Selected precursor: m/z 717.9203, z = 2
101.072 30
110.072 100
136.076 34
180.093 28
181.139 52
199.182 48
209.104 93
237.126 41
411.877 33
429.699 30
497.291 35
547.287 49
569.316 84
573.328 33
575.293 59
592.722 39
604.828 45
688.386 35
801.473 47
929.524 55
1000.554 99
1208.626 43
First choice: IIAHAQLLEQHR(+6) (prob. 99%)
Explained intensity: 67% | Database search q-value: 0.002 | Source protein: Multifunctional protein CAD (CAD, P27708) | Position in protein: 843-854 | Neutral mass: 1433.826 Da | Residues whose order the peaks leave open: E9-H11
Explained peaks:
101.072 → imm Q
110.072 → imm H
181.139 → y1+
199.182 → a2+
209.104 → internal AH
569.316 → y9++
575.293 → y4+
604.828 → y10++
688.386 → y5+
801.473 → y6+
929.524 → y7+
1000.554 → y8+

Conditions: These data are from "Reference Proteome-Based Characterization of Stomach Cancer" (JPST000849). The sample analysed here came from Homo sapiens. Conditions of this sample: strain: SNU-16; material: cells; health: stomach cancer; fraction: fraction 6. enzyme=trypsin. Recorded with HCD fragmentation (instrument: Q Exactive).